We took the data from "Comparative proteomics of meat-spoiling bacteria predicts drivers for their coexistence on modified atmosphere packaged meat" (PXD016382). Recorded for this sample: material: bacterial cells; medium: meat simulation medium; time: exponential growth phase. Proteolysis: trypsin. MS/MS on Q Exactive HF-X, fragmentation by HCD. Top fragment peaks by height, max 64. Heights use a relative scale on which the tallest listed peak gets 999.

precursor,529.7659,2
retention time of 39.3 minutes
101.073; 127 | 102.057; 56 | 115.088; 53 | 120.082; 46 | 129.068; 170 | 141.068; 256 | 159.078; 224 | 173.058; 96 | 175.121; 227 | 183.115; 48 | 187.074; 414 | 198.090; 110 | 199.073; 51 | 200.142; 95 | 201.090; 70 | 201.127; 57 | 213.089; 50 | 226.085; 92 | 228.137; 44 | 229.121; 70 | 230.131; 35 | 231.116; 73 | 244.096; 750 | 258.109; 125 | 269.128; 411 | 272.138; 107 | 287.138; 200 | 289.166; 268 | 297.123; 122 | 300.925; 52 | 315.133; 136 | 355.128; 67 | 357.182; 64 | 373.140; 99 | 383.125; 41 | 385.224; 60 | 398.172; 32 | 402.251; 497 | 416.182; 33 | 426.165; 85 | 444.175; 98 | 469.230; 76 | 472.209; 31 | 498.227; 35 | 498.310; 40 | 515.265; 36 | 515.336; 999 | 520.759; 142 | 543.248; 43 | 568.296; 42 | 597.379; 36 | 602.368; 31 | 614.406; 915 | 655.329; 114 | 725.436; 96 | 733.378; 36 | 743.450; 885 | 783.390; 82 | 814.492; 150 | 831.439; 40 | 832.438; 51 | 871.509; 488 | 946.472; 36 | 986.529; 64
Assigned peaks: 175.121 y1 +R, 469.230 y3 +YM, 568.296 y4 +V, 655.329 y5 +S, 783.390 y6 +Q, 101.073 a1, 520.759 precursor-18^2+, 120.082 immonium F
Best hit: QFQSVYMR
Estimated confidence: high
Mods: none; Chemical formula: C47H71N13O13S; Mass error: +14.9 ppm; Explained intensity: 8%; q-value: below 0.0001; Source protein: HD domain-containing protein (C122C_0969, A0A9Q3SXH7); Position in protein: 111-118; Residues whose order the peaks leave open: Q1-F2, Y6-M7